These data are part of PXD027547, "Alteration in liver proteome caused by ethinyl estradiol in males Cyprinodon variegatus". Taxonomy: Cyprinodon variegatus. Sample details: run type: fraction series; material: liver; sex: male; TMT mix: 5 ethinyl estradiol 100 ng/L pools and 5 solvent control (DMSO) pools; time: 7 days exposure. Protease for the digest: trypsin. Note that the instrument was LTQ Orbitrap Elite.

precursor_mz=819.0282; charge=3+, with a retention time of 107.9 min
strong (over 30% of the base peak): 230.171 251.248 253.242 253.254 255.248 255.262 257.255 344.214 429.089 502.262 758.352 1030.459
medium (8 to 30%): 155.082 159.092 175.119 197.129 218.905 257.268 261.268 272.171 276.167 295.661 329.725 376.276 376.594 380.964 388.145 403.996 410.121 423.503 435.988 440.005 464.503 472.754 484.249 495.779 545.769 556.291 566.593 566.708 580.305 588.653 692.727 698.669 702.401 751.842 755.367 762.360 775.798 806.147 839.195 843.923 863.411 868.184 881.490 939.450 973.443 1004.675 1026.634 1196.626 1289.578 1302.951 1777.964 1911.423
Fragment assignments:
- imm W, 159.092
- y1+, 175.119
- intact tag, 230.171
- y2+, 276.167
- b1+, 344.214
- int DSQG, 388.145
- y4-H2O+, 484.249
- y4+, 502.262
- b3+, 556.291
- b5+, 758.352
- b7+, 973.443
- b8+, 1030.459
Candidates:
1) [TMT6plex]-NPDSDSQGPWC[Carbamidomethyl]YTTDPETR: good, 90%
Modifications: a TMT 6/10/11-plex tag on the N-terminus and carbamidomethylation on C11
Chemical formula: C100[13C]4H152N27[15N]O39S
Source protein: Plasminogen (A0A3Q2D697)
Order taken from the database: P2-D3, S4-D5, S6-Q7, P9-D15, P16-E17